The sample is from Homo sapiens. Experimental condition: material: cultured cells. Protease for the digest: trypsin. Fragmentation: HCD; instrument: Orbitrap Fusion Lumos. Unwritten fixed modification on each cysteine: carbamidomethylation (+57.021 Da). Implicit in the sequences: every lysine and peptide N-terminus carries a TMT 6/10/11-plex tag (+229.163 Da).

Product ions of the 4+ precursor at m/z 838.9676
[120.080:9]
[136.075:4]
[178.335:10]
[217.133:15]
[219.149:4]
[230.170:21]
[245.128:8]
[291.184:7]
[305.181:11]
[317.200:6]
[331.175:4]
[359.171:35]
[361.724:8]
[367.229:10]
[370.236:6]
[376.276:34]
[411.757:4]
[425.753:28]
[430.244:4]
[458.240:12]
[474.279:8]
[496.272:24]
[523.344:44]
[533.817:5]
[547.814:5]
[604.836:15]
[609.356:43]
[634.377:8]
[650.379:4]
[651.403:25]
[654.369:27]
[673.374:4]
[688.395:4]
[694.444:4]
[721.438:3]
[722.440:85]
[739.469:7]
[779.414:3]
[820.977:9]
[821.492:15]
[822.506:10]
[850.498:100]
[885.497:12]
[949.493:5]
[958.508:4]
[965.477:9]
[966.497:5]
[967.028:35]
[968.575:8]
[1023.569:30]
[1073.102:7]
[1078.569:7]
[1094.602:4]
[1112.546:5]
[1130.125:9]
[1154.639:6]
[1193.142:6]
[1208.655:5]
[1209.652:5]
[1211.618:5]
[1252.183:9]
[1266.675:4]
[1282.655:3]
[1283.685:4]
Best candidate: HELLQPFNVLYEKEGEFVAQFK (very strong, 99%)
Molecular formula: C150[13C]12H245N32[15N]3O41; Calculated monoisotopic mass: 3351.8476 Da; Intensity explained: 86%; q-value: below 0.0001; Observed mass: 3351.841 Da; Residues whose order the peaks leave open: G15-E16, V18-A19
Fragment annotation:
376.28 → y1 +K
523.34 → y2 +F
651.40 → y3 +Q
968.58 → y6 +FVA
1154.64 → y8 +GE
1283.69 → y9 +E
820.98 → y10++ +K
885.50 → y11++ +E
967.03 → y12++ +Y
1023.57 → y13++ +L
1073.10 → y14++ +V
1130.13 → y15++ +N
1252.18 → y17++ +PF
367.23 → b1 +H
496.27 → b2 +E
609.36 → b3 +L
305.18 → b3++
722.44 → b4 +L
361.72 → b4++
850.50 → b5 +Q
425.75 → b5++
474.28 → b6++ +P
547.81 → b7++ +F
1208.66 → b8 +N
604.84 → b8++
654.37 → b9++ +V
1193.14 → b16++
1266.68 → b17++ +F
634.38 → y3-NH3
958.51 → y12-NH3++
694.44 → a4
822.51 → a5
217.13 → PF-CO internal
245.13 → PF internal
359.17 → PFN internal
458.24 → PFNV internal
673.37 → EKEG internal
779.41 → YEKE internal
120.08 → imm. F
136.08 → imm. Y
230.17 → whole tag
1209.65 → b8 13C